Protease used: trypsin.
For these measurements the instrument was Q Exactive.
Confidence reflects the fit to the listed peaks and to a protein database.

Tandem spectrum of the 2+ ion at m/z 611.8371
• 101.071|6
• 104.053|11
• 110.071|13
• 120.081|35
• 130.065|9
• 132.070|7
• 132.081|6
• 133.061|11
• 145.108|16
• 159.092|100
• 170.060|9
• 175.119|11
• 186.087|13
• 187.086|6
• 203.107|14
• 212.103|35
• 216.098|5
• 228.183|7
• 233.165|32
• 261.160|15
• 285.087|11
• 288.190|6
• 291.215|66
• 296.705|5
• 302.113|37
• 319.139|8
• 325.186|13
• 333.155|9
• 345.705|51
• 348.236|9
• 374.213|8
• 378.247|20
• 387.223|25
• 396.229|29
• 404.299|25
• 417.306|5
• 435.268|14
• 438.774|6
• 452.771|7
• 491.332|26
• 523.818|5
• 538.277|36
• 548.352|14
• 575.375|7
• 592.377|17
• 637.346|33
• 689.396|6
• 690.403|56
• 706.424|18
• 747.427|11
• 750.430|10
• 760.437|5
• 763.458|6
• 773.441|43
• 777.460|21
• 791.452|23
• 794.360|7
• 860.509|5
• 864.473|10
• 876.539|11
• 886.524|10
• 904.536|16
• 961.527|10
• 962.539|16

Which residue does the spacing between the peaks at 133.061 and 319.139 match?
With a residue mass of 186.079, tryptophan (W) matches the gap of 186.078.

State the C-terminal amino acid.
N = asparagine.

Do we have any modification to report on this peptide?
Yes. Mods: an iTRAQ 4-plex tag on the N-terminus and an iTRAQ 4-plex tag on K1.

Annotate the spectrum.
133.06 y1
319.14 y2
417.31 b1
575.38 b3
690.40 b4
345.71 b4++
791.45 b5
396.23 b5++
904.54 b6
452.77 b6++
302.11 y2-NH3
773.44 b5-H2O
387.22 b5-H2O++
886.52 b6-H2O
763.46 a5
876.54 a6
159.09 imm(W)
145.11 tag ion

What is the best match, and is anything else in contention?
* [iTRAQ4plex]-K[iTRAQ4plex]SADTLWN | 99%

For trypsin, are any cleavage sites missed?
Total missed: 1 (after K1).

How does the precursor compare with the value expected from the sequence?
The mass error is -0.1 ppm, as the calculated m/z is 611.8371.

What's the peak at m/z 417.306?
Identity of m/z 417.306: b1 - the first residue (K), charge 1+.

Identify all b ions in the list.
b1, b3, b4, b5 and b6.